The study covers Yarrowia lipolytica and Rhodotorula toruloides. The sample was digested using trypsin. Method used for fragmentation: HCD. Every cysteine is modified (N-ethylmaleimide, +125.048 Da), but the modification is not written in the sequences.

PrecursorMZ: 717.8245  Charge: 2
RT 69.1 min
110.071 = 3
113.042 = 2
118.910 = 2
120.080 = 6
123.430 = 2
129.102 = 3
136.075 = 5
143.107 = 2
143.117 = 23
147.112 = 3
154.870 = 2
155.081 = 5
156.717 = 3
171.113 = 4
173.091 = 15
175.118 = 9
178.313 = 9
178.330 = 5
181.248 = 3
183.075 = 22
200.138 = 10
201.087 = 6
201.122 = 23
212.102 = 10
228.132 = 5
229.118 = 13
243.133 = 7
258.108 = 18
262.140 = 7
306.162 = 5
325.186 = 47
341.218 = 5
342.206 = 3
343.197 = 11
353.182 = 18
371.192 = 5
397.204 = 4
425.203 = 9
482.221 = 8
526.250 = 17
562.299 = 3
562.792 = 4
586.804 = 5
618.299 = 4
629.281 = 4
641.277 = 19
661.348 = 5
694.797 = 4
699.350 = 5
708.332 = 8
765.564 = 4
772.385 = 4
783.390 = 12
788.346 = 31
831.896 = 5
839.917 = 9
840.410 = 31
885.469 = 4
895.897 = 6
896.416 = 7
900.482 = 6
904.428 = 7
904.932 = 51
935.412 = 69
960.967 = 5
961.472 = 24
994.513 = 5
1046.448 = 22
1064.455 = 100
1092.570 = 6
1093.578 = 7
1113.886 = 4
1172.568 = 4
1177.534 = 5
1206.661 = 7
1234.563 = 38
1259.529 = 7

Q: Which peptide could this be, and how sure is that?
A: {"EAGIEFFDTYDK": "very high"}

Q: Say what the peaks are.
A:
ion	m/z
imm(F)	120.08
y1-H2O	129.10
imm(Y)	136.08
int. GI-CO	143.12
y1	147.11
int. GI	171.11
a2	173.09
b2-H2O	183.08
b2	201.09
int. IE	243.13
b3	258.11
y2	262.14
a4	343.20
b4-H2O	353.18
b4	371.19
y3	425.20
b5-H2O	482.22
y4	526.25
y5	641.28
y6	788.35
y7	935.41
y8-H2O	1046.45
y8	1064.46
y9	1177.53
y10	1234.56

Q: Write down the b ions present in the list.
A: b2, b3 and b4.